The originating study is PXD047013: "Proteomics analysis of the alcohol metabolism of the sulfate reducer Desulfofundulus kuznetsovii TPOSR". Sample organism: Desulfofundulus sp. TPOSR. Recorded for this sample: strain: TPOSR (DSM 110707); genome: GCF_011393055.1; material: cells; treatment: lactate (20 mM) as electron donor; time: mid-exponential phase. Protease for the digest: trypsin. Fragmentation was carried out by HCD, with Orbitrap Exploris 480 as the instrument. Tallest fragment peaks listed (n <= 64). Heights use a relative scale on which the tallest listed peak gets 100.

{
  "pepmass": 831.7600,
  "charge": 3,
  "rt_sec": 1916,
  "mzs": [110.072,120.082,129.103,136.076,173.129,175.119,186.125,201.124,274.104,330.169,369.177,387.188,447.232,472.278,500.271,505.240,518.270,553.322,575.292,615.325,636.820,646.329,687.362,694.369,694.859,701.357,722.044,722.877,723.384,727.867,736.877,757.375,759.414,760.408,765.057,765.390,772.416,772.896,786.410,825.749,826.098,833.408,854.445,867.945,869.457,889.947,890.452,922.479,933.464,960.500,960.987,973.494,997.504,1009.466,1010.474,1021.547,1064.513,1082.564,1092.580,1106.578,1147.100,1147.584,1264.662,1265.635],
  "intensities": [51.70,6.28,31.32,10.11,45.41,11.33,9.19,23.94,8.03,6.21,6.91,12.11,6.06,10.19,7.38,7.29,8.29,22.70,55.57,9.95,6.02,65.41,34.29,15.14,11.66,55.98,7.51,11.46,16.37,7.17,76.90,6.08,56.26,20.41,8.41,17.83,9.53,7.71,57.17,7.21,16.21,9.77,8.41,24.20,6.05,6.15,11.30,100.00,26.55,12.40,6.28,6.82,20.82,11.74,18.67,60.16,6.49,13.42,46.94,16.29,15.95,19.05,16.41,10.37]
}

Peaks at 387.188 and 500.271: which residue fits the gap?
Gap: 113.083 | Match: leucine or isoleucine (L/I) | Residue mass: 113.084

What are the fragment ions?
175.119 is y1 +R, 447.232 is y4 +GNT, 518.270 is y5 +A, 575.292 is y6 +G, 646.329 is y7 +A, 759.414 is y8 +L, 922.479 is y9 +Y, 1021.547 is y10 +V, 1092.580 is y11 +A, 615.325 is y12^2+ +H, 833.408 is y16^2+, 889.947 is y17^2+ +L, 933.464 is y18^2+ +S, 997.504 is y19^2+ +K, 1082.564 is y21^2+ +GL, 722.044 is y21^3+, 765.057 is y22^3+ +E, 201.124 is b2 +SI, 330.169 is b3 +E, 387.188 is b4 +G, 500.271 is b5 +L, 1106.578 is b10, 701.357 is b13^2+ +TGH, 736.877 is b14^2+ +A, 786.410 is b15^2+ +V, 867.945 is b16^2+ +Y, 369.177 is b4-H2O, 727.867 is b14-H2O^2+, 173.129 is a2, 472.278 is a5, 826.098 is p-NH3^3+, 274.104 is DTG internal, 110.072 is Imm-H, 136.076 is Imm-Y, 765.390 is y22^3+ iso1, 890.452 is y17^2+ iso1

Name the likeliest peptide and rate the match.
SIEGLKSLYDTGHAVYLAGAGNTR
Confidence in the match: 0.90